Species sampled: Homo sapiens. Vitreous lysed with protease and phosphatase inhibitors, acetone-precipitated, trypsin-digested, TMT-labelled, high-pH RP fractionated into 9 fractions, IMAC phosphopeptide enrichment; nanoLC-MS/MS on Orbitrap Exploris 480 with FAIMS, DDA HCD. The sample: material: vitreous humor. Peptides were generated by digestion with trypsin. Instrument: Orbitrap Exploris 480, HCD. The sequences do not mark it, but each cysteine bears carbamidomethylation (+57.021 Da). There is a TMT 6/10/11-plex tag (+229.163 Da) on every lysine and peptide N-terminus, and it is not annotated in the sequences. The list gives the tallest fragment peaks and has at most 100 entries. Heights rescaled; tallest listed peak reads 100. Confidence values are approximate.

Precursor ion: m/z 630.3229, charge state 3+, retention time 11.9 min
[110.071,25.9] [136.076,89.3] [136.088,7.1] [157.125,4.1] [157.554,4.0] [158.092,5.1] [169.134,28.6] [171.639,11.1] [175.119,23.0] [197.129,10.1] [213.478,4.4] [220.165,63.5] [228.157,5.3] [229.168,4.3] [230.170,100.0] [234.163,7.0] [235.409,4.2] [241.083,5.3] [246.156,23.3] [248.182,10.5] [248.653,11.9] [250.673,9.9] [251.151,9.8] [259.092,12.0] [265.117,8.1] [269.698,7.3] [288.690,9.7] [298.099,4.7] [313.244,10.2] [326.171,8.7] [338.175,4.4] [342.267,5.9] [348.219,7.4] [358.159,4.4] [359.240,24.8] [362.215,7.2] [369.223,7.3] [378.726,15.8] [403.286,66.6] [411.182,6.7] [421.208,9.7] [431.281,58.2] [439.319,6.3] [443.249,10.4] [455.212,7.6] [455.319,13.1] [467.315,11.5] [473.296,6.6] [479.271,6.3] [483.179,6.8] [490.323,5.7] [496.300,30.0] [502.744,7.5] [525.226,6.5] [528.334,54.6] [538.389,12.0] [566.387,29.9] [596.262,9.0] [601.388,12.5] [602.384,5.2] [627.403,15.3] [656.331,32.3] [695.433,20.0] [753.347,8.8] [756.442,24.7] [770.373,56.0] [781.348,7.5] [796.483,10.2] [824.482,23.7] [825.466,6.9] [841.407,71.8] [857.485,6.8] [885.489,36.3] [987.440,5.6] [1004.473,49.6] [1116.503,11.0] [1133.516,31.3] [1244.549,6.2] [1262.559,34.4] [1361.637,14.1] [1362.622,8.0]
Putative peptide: no reliable match